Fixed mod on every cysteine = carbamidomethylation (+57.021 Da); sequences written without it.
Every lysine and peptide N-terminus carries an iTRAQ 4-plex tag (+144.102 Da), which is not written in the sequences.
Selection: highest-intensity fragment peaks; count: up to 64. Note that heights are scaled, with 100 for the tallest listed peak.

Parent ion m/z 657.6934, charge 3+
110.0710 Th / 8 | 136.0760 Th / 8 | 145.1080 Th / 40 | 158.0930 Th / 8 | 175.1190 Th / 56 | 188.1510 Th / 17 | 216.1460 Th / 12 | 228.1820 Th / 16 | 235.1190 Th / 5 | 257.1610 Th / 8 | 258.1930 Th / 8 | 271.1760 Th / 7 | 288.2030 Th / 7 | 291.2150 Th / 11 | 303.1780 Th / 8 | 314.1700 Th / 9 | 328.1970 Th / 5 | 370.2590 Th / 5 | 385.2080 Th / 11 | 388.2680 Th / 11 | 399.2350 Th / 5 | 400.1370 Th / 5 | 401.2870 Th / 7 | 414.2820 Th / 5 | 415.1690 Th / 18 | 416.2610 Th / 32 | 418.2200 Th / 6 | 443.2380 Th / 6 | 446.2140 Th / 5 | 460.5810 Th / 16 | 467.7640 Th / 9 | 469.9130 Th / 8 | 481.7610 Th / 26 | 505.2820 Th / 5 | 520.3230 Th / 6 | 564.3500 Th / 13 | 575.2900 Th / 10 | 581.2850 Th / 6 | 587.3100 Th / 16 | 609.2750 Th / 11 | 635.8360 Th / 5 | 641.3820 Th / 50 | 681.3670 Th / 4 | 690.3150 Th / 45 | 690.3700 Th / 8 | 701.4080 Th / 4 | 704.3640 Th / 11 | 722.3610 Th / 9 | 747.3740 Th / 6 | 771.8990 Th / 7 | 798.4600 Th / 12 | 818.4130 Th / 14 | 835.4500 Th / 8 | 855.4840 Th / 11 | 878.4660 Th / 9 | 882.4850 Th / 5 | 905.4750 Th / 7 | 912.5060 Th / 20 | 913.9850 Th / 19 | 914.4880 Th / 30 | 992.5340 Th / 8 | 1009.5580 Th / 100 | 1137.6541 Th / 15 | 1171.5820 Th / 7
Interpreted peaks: 175.1190 (y1); 288.2030 (y2); 401.2870 (y3); 564.3500 (y4); 701.4080 (y5); 798.4600 (y6); 855.4840 (y7); 912.5060 (y8); 1009.5580 (y9); 505.2820 (y9^2+); 641.3820 (y10^2+); 878.4660 (y15^2+); 216.1460 (b1); 303.1780 (b2); 575.2900 (b5); 690.3150 (b6); 481.7610 (b7^2+); 587.3100 (b10^2+); 635.8360 (b11^2+); 704.3640 (b12^2+); 158.0930 (y1-NH3); 271.1760 (y2-NH3); 992.5340 (y9-NH3); 443.2380 (b4-H2O); 188.1510 (a1); 235.1190 (int PH); 370.2590 (int KP); 446.2140 (int PGGPH); 609.2750 (int PGGPHY); 110.0710 (H immonium); 136.0760 (Y immonium); 145.1080 (whole tag)
Best candidate: ASGTNDKPGGPHYILR [confident, 99%]
Modifications: only the fixed ones | Molecular formula: C81[13C]6H139N25[15N]2O25 | Precursor error: +0.3 ppm | Matched intensity: 63% | Backbone bonds with an ion: 13 of 15 | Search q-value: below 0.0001 | From protein: Delta-1-pyrroline-5-carboxylate dehydrogenase, mitochondrial (Aldh4a1, Q8CHT0) | Protein positions: 524-539 | Organism: Mus musculus | Order not fixed by the main ion series: G3-N5

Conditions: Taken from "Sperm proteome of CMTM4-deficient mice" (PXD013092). The sample comes from Mus musculus. Sample details: material: sperm; itraq mix: Cmtm4 knockout and wild type. Enzyme used for proteolysis: trypsin. Note that the instrument was Q Exactive.